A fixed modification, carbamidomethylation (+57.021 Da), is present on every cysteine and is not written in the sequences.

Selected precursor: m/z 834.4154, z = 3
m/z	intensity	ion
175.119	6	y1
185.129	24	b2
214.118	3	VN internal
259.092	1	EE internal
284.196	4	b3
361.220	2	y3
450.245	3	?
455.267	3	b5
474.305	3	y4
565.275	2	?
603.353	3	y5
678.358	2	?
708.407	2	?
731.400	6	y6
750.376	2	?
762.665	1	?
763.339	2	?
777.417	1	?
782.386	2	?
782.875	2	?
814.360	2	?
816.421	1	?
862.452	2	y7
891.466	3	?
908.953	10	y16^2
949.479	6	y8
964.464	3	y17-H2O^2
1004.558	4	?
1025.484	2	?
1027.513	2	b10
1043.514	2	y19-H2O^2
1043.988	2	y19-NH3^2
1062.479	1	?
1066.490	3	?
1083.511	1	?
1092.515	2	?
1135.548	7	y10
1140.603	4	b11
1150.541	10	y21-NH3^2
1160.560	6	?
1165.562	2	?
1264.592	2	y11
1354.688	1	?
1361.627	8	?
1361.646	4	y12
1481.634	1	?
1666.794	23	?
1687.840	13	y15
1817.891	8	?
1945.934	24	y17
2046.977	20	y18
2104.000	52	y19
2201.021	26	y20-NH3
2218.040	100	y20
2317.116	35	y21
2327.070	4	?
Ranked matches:
  ALVNGTEEGRIPEGESMQELSVR | confident
Molecular formula: C103H173N31O39S
Precursor mass error: +0.6 ppm
Intensity explained: 80%
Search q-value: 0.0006
Protein match: Probable phosphoglycerate mutase GpmB (gpmB, A0A7H8U952)

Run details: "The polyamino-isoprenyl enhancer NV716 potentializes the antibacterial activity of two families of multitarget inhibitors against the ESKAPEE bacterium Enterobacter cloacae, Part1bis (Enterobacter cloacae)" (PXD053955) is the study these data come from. Species: Enterobacter cloacae. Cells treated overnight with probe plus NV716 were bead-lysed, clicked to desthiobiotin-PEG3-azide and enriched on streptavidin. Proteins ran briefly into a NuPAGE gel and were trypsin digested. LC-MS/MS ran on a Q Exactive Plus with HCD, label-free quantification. Conditions of this sample: strain: ATCC 23355; material: cell lysate; extract: streptavidin enrichment of click-labelled proteins. The digestion used trypsin. These spectra were measured on Q Exactive Plus. Note that fragments of known charge are reported as if singly charged.